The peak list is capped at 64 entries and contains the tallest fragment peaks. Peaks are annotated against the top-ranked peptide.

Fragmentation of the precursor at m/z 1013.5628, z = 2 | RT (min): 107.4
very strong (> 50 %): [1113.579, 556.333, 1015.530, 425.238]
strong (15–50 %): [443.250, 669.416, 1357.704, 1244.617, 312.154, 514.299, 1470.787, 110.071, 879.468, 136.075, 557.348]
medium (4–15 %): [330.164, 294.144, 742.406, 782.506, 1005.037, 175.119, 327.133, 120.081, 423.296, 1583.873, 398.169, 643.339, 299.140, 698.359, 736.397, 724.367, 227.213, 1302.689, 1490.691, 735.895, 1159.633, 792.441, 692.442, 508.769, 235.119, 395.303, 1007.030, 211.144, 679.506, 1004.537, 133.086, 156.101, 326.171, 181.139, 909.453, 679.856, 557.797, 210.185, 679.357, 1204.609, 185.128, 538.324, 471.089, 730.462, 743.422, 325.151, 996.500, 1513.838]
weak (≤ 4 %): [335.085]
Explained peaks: 175.119 y1, 514.299 y4, 643.339 y5, 742.406 y6, 879.468 y7, 508.769 y8^2, 1113.579 y9, 1244.617 y10, 1357.704 y11, 679.357 y11^2, 1470.787 y12, 735.895 y12^2, 1583.873 y13, 792.441 y13^2, 156.101 b1, 330.164 b3, 443.250 b4, 556.333 b5, 669.416 b6, 782.506 b7, 312.154 b3-H2O, 425.238 b4-H2O, 538.324 b5-H2O, 1005.037 precursor-NH3^2, 211.144 int(PL), 235.119 int(PH), 326.171 int(VEP), 110.071 imm. H, 679.856 y11^2 isotope, 736.397 y12^2 isotope
Rank 1: [Acetyl]-LSSLIILMPHHVEPLER
Confidence: 99%
Modified residues: acetylation on the N-terminus
Theoretical neutral mass: 2025.1081 Da
Matched intensity: 69%
Protein: Serpin H1 (SERPINH1, P50454)
Protein positions: 264-280
Precursor neutral mass: 2025.111 Da
Residues whose order the peaks leave open: P14-E16

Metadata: The origin of the sample is Homo sapiens. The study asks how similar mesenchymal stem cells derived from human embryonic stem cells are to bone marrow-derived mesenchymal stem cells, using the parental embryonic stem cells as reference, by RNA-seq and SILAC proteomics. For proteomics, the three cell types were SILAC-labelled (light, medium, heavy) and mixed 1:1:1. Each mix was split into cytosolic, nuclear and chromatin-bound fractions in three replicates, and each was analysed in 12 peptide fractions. Recorded for this sample: material: cultured cells; method: SILAC triplex (light, medium, heavy), Q Exactive HCD DDA; mixed cell types: embryonic stem cells, embryonic stem cell-derived MSC, bone marrow-derived MSC; extract: chromatin-bound protein fraction; fraction: 7. The proteins had been digested by trypsin. Fragmentation: HCD.